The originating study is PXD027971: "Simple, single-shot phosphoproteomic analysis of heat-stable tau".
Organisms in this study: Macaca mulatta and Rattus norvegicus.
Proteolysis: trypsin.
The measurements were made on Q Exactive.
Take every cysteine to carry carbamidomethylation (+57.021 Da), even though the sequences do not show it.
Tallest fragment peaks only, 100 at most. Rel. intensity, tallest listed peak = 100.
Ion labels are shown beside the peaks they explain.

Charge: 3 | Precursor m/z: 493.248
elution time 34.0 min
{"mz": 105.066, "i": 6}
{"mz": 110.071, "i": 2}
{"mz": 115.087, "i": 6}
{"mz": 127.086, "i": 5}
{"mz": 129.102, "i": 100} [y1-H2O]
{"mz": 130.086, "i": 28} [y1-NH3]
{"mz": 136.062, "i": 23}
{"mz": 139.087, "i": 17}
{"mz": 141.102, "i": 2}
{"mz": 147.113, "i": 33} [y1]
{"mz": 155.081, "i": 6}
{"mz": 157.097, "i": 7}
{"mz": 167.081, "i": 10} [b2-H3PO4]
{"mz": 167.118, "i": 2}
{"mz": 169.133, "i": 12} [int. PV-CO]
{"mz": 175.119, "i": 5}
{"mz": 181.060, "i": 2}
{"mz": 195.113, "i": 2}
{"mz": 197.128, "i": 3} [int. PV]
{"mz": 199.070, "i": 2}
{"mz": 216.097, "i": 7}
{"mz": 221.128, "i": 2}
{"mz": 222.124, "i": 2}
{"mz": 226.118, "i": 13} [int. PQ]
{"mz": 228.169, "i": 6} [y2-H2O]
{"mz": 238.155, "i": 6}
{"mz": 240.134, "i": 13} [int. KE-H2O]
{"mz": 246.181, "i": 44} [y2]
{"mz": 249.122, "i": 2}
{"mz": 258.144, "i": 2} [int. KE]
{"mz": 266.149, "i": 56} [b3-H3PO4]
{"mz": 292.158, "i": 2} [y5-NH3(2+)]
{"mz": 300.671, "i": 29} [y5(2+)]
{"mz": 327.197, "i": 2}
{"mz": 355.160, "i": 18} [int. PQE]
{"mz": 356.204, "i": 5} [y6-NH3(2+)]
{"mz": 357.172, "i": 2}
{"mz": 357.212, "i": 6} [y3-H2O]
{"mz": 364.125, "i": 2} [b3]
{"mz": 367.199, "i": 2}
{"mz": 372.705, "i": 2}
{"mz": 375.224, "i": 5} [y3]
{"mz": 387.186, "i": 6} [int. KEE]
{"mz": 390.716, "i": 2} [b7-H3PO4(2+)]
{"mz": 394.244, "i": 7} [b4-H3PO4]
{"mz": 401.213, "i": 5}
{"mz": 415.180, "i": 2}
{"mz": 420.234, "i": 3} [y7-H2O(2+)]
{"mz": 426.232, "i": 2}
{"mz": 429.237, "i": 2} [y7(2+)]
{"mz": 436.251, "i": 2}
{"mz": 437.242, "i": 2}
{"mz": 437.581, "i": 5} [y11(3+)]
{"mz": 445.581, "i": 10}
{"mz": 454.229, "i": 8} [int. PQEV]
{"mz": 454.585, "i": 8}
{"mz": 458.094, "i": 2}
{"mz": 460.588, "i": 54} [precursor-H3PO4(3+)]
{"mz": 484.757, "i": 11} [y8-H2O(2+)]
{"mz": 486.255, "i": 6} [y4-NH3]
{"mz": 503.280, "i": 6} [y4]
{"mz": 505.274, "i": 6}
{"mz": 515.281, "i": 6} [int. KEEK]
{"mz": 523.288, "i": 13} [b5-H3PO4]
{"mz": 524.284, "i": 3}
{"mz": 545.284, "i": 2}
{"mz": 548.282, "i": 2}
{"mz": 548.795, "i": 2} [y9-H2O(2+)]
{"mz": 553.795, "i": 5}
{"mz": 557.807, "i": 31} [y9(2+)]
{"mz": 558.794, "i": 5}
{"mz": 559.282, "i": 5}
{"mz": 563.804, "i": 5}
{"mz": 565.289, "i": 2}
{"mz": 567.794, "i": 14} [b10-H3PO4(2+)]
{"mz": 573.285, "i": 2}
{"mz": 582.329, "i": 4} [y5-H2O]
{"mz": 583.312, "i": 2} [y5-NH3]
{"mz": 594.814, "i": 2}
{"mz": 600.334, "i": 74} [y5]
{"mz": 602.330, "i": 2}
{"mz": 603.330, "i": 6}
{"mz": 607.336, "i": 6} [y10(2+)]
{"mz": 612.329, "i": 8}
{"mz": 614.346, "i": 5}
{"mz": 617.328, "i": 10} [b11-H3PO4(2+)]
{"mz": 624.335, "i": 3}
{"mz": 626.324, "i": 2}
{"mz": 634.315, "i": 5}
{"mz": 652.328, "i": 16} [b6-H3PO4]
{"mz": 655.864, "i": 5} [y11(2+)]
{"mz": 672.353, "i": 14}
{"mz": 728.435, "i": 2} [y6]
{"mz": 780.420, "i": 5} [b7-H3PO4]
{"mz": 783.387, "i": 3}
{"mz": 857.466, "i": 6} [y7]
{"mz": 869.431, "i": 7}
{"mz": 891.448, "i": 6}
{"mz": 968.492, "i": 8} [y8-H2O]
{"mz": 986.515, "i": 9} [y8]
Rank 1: S[Phospho]PVKEEKPQEVK, probability 99%
Elemental formula: C61H105N16O24P
Calculated monoisotopic mass: 1476.7225 Da
Explained intensity: 75%
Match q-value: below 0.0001
Neutral mass: 1476.722 Da